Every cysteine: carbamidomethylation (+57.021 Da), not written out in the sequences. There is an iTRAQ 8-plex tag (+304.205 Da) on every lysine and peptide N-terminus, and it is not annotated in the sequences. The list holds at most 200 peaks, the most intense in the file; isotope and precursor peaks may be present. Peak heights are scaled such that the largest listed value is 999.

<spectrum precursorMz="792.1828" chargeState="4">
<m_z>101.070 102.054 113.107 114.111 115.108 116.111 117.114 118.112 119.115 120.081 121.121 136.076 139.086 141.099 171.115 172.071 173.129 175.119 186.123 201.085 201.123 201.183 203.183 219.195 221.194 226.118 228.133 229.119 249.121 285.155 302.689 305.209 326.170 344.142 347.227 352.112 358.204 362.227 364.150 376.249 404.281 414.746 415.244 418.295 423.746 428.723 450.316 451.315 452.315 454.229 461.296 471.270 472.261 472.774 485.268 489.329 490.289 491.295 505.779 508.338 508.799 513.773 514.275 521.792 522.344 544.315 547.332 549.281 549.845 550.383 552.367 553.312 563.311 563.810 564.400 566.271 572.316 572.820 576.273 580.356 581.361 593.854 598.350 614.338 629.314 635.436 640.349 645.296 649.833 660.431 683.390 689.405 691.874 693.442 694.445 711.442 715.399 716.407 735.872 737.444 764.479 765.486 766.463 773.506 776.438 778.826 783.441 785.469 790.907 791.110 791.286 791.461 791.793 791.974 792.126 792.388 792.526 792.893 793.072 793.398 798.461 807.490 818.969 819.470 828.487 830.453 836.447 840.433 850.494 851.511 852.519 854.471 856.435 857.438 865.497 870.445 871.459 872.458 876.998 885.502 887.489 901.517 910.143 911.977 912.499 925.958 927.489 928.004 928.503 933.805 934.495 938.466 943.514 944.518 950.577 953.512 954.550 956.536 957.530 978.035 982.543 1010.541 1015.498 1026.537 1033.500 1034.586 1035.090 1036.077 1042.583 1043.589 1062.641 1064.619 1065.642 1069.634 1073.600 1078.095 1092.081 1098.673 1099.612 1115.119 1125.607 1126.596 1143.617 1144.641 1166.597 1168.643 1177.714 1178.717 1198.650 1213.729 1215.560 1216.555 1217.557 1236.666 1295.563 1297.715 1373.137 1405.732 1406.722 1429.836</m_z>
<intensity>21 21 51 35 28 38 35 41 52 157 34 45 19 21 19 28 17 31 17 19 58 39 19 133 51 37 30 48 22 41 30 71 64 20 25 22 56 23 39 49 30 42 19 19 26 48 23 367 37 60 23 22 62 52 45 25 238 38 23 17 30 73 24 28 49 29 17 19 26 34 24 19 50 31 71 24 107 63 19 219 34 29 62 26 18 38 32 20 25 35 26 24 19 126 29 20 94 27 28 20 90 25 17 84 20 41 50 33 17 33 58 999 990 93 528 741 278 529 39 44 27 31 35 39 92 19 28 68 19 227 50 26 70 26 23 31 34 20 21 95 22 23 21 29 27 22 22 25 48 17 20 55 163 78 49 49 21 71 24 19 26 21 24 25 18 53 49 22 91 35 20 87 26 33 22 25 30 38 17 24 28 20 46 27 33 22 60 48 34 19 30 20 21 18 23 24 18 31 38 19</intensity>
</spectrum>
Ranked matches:
1. GQPQIDVTFDIDANGILNVSAIEK, 0.99
Modifications: only the fixed ones
Molecular formula: C126[13C]14H229N35[15N]2O45
Mass error: -5.0 ppm
Share of listed intensity explained: 25%
Bond coverage: 16 of 23
Protein's organism: Phaeodactylum tricornutum
Neutral mass: 3164.702 Da
Annotated peaks:
451.315	y1
490.289	b2
851.511	y5
580.356	y2
943.514	b6
693.442	y3
715.399	b4
828.487	b5
1042.583	b7
764.479	y4
1064.619	y7
944.518	b6 iso1
305.209	tag ion
1177.714	y8
454.229	internal-PQID
119.115	reporter
113.107	reporter
852.519	y5 iso1
950.577	y6
1178.717	y8 iso1
1143.617	b8
118.112	reporter
285.155	internal-NGI
364.150	internal-TFD
116.111	reporter
491.295	b2 iso1
452.315	y1 iso1
117.114	reporter
114.111	reporter
1043.589	b7 iso1
121.121	reporter
581.361	y2 iso1
1405.732	b10
694.445	y3 iso1
1125.607	b8-H2O
115.108	reporter
716.407	b4 iso1
347.227	y3(2+)
765.486	y4 iso1
362.227	b1
101.070	Q immonium
102.054	E immonium
344.142	internal-DID
1126.596	b8-NH3

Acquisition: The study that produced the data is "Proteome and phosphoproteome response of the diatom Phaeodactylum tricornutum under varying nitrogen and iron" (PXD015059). The sample is from Phaeodactylum tricornutum. Experimental condition: material: cells. Proteins were cut into peptides with trypsin. Which instrument? LTQ Orbitrap Velos.